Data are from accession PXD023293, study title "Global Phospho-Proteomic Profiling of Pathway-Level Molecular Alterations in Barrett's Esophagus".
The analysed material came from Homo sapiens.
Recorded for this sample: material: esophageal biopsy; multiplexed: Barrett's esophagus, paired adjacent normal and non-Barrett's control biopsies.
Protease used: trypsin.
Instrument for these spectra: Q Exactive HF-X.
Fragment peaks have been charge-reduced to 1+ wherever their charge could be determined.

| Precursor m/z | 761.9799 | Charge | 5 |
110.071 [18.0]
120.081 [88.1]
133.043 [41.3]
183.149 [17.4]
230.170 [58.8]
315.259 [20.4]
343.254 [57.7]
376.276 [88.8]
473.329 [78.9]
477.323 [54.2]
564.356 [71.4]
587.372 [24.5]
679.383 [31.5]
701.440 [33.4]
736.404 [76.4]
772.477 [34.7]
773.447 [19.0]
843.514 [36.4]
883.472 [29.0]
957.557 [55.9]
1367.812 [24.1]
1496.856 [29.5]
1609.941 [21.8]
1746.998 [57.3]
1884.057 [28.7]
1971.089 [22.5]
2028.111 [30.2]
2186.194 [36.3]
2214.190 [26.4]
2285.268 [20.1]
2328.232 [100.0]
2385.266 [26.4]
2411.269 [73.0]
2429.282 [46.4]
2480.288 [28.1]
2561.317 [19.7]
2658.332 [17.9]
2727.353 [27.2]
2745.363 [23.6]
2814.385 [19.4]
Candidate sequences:
- [+229.1629]-LPMPNLK[+229.1629]DELHHSGWNTC[+57.0215]SSC[+57.0215]FGDSTK[+229.1629] (confidence 99%)
Modifications: a TMT 6/10/11-plex tag on the N-terminus, a TMT 6/10/11-plex tag on K7, carbamidomethylation on C18, carbamidomethylation on C21 and a TMT 6/10/11-plex tag on K27
Theoretical neutral mass: 3804.8631 Da
Cleavages seen: 17 of 26
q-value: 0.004
Order not fixed by the main ion series: P2-D8, C18-C21
Labelled peaks:
110.071 → Imm-H
120.081 → Imm-F
133.043 → Imm-C(cam)
230.170 → whole tag
315.259 → a1+
343.254 → b1+
376.276 → y1+
477.323 → y2+
564.356 → y3+
679.383 → y4+
736.404 → y5+
883.472 → y6+
1367.812 → b8+
1496.856 → b9+
1609.941 → b10+
1746.998 → b11+
1884.057 → b12+
1971.089 → b13+
2028.111 → b14+
2186.194 → a15+
2214.190 → b15+
2328.232 → b16+
2411.269 → b17-H2O+
2429.282 → b17+
2658.332 → b19-H2O+
2745.363 → b20-H2O+